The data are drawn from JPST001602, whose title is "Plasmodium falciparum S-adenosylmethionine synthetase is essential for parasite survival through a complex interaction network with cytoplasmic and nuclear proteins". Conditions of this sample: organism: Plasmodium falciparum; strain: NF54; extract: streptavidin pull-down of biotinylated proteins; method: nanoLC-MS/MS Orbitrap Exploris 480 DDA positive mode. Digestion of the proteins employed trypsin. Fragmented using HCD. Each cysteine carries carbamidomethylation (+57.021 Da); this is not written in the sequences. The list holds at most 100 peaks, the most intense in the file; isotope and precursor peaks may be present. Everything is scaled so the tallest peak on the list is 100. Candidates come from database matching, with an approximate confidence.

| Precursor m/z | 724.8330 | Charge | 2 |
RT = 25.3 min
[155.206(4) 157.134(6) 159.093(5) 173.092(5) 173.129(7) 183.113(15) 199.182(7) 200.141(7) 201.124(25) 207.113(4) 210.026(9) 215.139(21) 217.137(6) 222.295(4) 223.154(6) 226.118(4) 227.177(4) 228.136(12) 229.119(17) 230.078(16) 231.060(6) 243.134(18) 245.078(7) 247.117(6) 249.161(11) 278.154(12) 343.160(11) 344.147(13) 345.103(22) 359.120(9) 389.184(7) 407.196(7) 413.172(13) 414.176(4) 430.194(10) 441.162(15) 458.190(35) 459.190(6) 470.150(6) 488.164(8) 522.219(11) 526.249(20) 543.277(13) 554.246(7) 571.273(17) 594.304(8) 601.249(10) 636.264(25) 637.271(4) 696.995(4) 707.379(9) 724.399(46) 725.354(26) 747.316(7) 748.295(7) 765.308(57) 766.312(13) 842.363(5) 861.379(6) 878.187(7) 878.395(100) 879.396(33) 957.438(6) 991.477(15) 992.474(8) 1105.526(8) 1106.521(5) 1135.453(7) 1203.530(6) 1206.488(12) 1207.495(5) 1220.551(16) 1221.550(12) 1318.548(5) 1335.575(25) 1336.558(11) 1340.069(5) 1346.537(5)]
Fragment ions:
m/z 278.15: y2+
m/z 407.20: y3+
m/z 522.22: y4+
m/z 636.26: y5+
m/z 765.31: y6+
m/z 878.40: y7+
m/z 991.48: y8+
m/z 1105.53: y9+
m/z 1220.55: y10+
m/z 1335.58: y11+
m/z 229.12: b2+
m/z 344.15: b3+
m/z 458.19: b4+
m/z 571.27: b5+
m/z 389.18: y3-H2O+
m/z 748.30: y6-NH3+
m/z 861.38: y7-NH3+
m/z 1203.53: y10-NH3+
m/z 1318.55: y11-NH3+
m/z 441.16: b4-NH3+
m/z 554.25: b5-NH3+
m/z 201.12: a2+
m/z 430.19: a4+
m/z 543.28: a5+
m/z 199.18: int(II-CO)
m/z 200.14: int(NI-CO)
m/z 215.14: int(IE-CO)
m/z 227.18: int(II)
m/z 228.14: int(NI)
m/z 230.08: int(DN)
m/z 231.06: int(DD)
m/z 243.13: int(IE)
m/z 245.08: int(DE)
m/z 343.16: int(DNI)
m/z 345.10: int(DDN)
m/z 359.12: int(END)
m/z 488.16: int(ENDE)
m/z 459.19: b4+ isotope
m/z 637.27: y5+ isotope
m/z 766.31: y6+ isotope
m/z 879.40: y7+ isotope
m/z 992.47: y8+ isotope
m/z 1106.52: y9+ isotope
m/z 1221.55: y10+ isotope
Putative IDs:
1. IDDNIIENDEMK (0.99)
Mods: none; Theoretical neutral mass: 1447.6501 Da; Precursor mass error: +0.9 ppm; Matched intensity: 69%; Observed mass: 1447.651 Da